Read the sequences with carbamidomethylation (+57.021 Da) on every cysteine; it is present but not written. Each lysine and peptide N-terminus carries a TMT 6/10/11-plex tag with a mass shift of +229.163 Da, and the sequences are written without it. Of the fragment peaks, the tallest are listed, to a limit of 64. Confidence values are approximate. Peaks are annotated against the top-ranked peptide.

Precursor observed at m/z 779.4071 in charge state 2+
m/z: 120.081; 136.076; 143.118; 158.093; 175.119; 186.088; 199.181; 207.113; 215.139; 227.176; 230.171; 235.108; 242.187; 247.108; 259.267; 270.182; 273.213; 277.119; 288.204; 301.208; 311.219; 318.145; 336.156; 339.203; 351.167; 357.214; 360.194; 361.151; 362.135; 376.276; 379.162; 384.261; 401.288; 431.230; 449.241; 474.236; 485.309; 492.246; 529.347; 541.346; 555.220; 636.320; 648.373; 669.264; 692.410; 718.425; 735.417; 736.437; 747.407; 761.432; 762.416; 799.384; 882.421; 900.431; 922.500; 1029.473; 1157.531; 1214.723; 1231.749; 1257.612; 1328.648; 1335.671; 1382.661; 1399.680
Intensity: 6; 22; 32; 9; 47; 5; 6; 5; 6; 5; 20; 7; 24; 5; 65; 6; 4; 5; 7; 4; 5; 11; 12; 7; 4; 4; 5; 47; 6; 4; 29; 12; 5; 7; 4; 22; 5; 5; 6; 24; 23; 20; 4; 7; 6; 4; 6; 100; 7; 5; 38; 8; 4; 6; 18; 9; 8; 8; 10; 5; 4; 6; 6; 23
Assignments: 175.119 [y1], 288.204 [y2], 401.288 [y3], 529.347 [y4], 922.500 [y7], 1257.612 [y10], 301.208 [b1], 636.320 [b4], 799.384 [b5], 900.431 [b6], 1029.473 [b7], 1157.531 [b8], 158.093 [y1-NH3], 384.261 [y3-NH3], 882.421 [b6-H2O], 273.213 [a1], 136.076 [immonium Y], 230.171 [intact tag]
Leading candidate: AGYDYTEQLIR 99%
Modifications: only the fixed ones
Molecular formula: C67[13C]4H109N16[15N]O22
Matched intensity: 25%
Taxon: Bacillus subtilis
Order not fixed by the main ion series: G2-D4

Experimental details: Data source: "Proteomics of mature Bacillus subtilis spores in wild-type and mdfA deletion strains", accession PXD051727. The sample was sourced from Bacillus subtilis PY79. Conditions of this sample: strain: PY79; material: mature spores; extract: high pH reversed-phase peptide fraction; fraction: 2. Digestion enzyme: trypsin. Source instrument: Orbitrap Fusion.